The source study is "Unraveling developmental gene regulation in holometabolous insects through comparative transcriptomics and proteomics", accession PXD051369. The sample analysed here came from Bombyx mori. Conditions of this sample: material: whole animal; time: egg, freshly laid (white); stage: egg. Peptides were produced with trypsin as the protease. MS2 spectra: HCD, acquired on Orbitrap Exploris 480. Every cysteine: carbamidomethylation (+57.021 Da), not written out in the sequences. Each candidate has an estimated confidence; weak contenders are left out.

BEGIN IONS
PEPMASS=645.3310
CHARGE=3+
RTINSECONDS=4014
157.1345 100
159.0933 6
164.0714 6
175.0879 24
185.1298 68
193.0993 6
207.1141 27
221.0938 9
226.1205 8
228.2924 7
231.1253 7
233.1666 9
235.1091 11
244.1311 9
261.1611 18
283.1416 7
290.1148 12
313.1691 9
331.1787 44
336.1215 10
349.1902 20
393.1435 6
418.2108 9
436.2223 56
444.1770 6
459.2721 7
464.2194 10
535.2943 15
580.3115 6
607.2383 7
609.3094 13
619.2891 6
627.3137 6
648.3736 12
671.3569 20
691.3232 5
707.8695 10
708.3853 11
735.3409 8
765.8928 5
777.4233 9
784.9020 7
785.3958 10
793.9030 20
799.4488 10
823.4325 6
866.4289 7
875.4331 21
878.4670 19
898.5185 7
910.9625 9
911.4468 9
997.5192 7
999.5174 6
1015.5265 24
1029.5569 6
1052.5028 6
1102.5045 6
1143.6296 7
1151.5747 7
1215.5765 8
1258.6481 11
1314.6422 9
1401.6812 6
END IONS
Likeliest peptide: IAYGDGVDKHTELVSW(ox)K
Posterior probability: 75%
Annotation:
- y2, 349.19
- y3, 436.22
- y4, 535.29
- y5, 648.37
- y6, 777.42
- y7, 878.47
- y8, 1015.53
- y9, 1143.63
- y10, 1258.65
- y12++, 707.87
- y14++, 793.90
- y15++, 875.43
- y16++, 910.96
- b2, 185.13
- y2-H2O, 331.18
- y3-H2O, 418.21
- y8-H2O, 997.52
- y14-H2O++, 784.90
- y14-NH3++, 785.40
- y15-H2O++, 866.43
- a2, 157.13
- internal-YG-CO, 193.10
- internal-AY-CO, 207.11
- internal-YG, 221.09
- internal-AY, 235.11
- internal-DK, 244.13
- internal-SW(ox), 290.11
- internal-YGD, 336.12
- internal-YGDG, 393.14
- imm(W), 159.09